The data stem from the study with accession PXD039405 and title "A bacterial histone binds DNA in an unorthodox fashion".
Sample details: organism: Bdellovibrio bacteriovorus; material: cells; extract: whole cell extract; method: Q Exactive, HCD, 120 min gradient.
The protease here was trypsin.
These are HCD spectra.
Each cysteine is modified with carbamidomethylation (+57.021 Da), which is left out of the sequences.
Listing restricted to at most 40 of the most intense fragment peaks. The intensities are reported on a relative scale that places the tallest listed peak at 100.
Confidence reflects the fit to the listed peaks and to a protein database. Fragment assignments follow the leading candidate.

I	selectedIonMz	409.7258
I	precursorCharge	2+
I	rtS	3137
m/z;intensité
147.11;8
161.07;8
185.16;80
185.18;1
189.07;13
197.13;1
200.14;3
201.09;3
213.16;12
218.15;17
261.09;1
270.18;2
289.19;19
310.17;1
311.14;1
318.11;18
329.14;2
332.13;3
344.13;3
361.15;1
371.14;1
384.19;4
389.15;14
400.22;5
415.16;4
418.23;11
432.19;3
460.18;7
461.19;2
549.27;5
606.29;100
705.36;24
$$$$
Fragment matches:
y1: 147.11
y2: 218.15
y3: 289.19
y4: 418.23
y5: 549.27
y6: 606.29
y7: 705.36
b2: 213.16
b3: 270.18
y2-H2O: 200.14
y4-H2O: 400.22
a2: 185.16
int GM-CO: 161.07
int GM: 189.07
int EA: 201.09
int ME: 261.09
int GME: 318.11
int MEA: 332.13
int GMEA: 389.15
Sequences that fit: {"LVGMEAAK": "near certain"}
PTMs: none | Monoisotopic mass: 817.4368 Da | Share of listed intensity explained: 92% | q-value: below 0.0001 | Protein: Large ribosomal subunit protein uL18 (rplR, Q6MJ28) | Protein's organism: Bdellovibrio bacteriovorus